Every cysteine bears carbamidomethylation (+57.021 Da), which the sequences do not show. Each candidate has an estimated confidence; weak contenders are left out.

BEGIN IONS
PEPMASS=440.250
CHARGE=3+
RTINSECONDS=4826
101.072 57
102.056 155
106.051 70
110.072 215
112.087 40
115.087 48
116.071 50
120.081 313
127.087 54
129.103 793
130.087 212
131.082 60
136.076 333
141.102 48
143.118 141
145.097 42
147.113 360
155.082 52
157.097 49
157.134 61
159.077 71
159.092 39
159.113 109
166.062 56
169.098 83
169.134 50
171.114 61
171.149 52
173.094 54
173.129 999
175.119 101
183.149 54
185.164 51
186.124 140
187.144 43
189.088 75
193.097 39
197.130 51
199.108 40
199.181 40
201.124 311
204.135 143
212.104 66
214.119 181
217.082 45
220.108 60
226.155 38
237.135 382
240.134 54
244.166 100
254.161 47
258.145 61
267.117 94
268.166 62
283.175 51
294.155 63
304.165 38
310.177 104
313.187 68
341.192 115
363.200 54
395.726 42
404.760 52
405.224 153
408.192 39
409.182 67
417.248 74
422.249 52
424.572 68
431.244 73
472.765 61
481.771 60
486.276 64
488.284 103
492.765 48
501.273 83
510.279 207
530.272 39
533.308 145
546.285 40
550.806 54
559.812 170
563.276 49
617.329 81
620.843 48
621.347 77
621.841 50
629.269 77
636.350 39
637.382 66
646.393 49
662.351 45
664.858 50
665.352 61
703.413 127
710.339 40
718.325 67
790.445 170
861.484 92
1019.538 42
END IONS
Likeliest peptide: SLVGTASGLGSNKK - very high
Theoretical neutral mass: 1317.7252 Da
Share of listed intensity explained: 40%
Cleavages seen: 9 of 13
Taxon: Homo sapiens
Observed mass: 1317.728 Da
Stretches of unproven order: S1-L2, G10-K13
Annotated peaks: y1-H2O (129.103); y1-NH3 (130.087); y1 (147.113); a2 (173.129); b2 (201.124); int. VGT-H2O (240.134); int. VGT (258.145); y8(2+) (395.726); y9(2+) (431.244); y10-H2O(2+) (472.765); y10(2+) (481.771); y11-H2O(2+) (501.273); y11(2+) (510.279); y5 (533.308); y12-H2O(2+) (550.806); y12(2+) (559.812); y6 (646.393); y7 (703.413); y8 (790.445); y9 (861.484); y11 (1019.538)

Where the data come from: Species: Homo sapiens. Sample details: material: glioblastoma cell line cells. Ions fragmented via HCD.